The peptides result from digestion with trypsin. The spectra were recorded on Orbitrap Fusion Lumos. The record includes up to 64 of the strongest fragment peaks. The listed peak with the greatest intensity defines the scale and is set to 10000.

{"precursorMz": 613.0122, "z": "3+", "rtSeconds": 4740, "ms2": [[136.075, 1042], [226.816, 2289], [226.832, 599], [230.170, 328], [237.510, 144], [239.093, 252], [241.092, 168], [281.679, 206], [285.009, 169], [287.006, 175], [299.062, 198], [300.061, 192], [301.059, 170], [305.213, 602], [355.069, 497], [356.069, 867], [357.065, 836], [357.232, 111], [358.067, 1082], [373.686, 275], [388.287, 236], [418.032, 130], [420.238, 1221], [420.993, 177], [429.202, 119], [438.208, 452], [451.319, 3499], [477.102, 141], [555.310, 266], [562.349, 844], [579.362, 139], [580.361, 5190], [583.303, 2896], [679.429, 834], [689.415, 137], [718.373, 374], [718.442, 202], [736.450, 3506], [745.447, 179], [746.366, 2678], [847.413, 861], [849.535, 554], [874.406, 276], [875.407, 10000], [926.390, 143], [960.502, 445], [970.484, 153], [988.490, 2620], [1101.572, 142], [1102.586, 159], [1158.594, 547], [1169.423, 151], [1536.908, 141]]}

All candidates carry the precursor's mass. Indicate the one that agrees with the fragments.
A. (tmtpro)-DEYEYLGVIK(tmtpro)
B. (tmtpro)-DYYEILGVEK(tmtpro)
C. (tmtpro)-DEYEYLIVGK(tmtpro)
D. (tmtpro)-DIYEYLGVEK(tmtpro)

Answer: B
The counts of b and y ions that match are 2 for A, 12 for B, 2 for C and 9 for D.

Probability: 0.99
Assigned peaks:
875.407 → b4+
580.361 → y2+
736.450 → y4+
451.319 → y1+
583.303 → b2+
746.366 → b3+
988.490 → b5+
420.238 → b1+
136.075 → immonium Y
847.413 → a4+
562.349 → y2-H2O+
679.429 → y3+
305.213 → whole tag
849.535 → y5+
1158.594 → b7+
960.502 → a5+
718.373 → a3+
555.310 → a2+
281.679 → y2-H2O++
718.442 → y4-H2O+
970.484 → b5-H2O+
1101.572 → b6+